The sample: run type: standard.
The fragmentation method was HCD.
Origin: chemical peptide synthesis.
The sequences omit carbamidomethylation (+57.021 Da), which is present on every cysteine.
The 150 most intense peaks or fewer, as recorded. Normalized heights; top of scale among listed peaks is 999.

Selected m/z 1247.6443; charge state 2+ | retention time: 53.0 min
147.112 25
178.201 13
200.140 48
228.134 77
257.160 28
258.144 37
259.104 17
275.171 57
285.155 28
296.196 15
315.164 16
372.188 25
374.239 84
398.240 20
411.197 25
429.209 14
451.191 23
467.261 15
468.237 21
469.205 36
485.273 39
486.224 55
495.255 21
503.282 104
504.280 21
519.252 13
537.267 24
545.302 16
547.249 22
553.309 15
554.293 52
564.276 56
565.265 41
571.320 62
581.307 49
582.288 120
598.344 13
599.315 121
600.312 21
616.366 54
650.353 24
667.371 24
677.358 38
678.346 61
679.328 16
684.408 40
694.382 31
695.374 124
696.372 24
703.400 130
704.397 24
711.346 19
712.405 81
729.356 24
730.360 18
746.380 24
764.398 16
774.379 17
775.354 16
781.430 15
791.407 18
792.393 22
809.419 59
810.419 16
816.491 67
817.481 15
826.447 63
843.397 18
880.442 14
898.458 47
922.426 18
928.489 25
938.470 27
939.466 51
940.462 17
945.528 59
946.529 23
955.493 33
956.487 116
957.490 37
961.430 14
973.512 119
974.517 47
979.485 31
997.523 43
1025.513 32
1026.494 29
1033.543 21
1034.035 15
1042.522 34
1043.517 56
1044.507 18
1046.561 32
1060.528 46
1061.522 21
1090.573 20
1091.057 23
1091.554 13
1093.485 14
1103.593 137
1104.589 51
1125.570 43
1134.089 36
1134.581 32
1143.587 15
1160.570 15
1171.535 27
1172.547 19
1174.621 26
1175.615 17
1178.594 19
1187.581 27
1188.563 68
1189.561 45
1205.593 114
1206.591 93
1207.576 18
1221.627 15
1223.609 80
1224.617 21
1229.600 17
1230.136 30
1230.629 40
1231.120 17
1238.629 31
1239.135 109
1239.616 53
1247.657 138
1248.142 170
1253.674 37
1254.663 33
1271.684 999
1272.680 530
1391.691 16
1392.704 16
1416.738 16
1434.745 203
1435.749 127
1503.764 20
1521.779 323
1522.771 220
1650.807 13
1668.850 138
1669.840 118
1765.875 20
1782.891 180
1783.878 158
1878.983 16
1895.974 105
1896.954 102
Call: NLSNGLLNFSYPAGTELSLEVQK
ID confidence: 0.99
Could also be: -
Modified residues: none
Molecular formula: C111H176N28O37
Mass error: -0.4 ppm
Matched intensity: 73%
Bonds covered: 21 of 22
Order not shown by the fragments: N1-L2
Peak annotations: 147.112 y1, 200.140 a2, 228.134 b2, 257.160 y2-H2O, 258.144 y2-NH3, 259.104 SNG internal, 275.171 y2, 285.155 NGL internal, 315.164 b3, 372.188 LSNG internal, 374.239 y3, 398.240 NGLL internal, 411.197 b4-H2O, 429.209 b4, 469.205 b5-NH3, 485.273 y4-H2O, 486.224 b5, 503.282 y4, 571.320 a6, 581.307 b6-H2O, 582.288 b6-NH3, 599.315 b6, 616.366 y5, 684.408 a7, 694.382 b7-H2O, 695.374 b7-NH3, 696.372 b7-NH3 iso1, 703.400 y6, 704.397 y6 iso1, 712.405 b7, 809.419 b8-NH3, 810.419 b8-NH3 iso1, 816.491 y7, 826.447 b8, 928.489 y8-NH3, 945.528 y8, 946.529 y8 iso1, 955.493 b9-H2O, 956.487 b9-NH3, 957.490 b9-NH3 iso1, 973.512 b9, 974.517 b9 iso1, 1033.543 y19++, 1042.522 b10-H2O, 1043.517 b10-NH3, 1046.561 y9, 1060.528 b10, 1090.573 y20++, 1103.593 y10, 1104.589 y10 iso1, 1125.570 y21-NH3++, 1134.089 y21++, 1174.621 y11, 1175.615 y11 iso1, 1205.593 b11-H2O, 1206.591 b11-H2O iso1, 1223.609 b11, 1224.617 b11 iso1, 1238.629 precursor-H2O++, 1239.135 precursor-NH3++, 1253.674 y12-H2O, 1271.684 y12, 1272.680 y12 iso1, 1391.691 b13, 1392.704 b13 iso1, 1416.738 y13-H2O, 1434.745 y13, 1435.749 y13 iso1, 1503.764 y14-H2O, 1521.779 y14, 1522.771 y14 iso1, 1668.850 y15, 1669.840 y15 iso1, 1765.875 y16-NH3, 1782.891 y16, 1895.974 y17